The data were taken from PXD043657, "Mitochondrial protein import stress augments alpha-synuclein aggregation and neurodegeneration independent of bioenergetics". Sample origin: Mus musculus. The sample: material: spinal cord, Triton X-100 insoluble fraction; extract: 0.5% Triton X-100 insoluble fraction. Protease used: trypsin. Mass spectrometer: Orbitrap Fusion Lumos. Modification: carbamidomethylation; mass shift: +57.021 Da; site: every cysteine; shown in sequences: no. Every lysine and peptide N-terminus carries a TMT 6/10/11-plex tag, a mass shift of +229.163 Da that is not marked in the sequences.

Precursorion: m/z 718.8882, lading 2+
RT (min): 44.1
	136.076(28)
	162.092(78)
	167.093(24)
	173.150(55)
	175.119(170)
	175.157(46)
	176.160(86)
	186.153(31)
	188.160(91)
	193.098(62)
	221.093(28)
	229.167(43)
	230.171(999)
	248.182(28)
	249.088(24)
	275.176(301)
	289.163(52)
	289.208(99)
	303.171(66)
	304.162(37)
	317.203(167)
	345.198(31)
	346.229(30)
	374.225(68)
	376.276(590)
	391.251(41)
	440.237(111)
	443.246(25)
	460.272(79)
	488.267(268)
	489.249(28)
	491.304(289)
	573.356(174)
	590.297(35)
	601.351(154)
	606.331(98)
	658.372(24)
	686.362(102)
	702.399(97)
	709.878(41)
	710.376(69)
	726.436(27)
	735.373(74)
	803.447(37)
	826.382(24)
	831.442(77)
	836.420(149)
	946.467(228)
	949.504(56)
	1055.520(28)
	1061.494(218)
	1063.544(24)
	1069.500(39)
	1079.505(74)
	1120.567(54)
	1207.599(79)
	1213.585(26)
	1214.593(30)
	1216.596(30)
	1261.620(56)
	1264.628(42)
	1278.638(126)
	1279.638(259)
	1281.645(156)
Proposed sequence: SGNLTEDDK
Confidence in the match: 0.99
Modifications: only the fixed ones
Formula: C54[13C]8H103N13[15N]2O23
Calculated monoisotopic mass: 1435.7560 Da
Explained intensity: 61%
Backbone bonds with an ion: 8 of 8
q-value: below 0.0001
Protein match: Plastin-3 (Pls3, Q99K51)
Position in protein: 574-582
Observed mass: 1435.762 Da
Residues the ladder does not order: none
Peaks accounted for:
ion	m/z
intact tag	230.171
a1	289.208
b1	317.203
a2	346.229
b2	374.225
y1	376.276
a3	460.272
b3	488.267
y2	491.304
a4	573.356
b4	601.351
y3	606.331
b5	702.399
p-H2O++	709.878
p-NH3++	710.376
y4	735.373
a6	803.447
b6	831.442
y5	836.420
b7	946.467
y6	949.504
b8	1061.494
y7	1063.544
y8	1120.567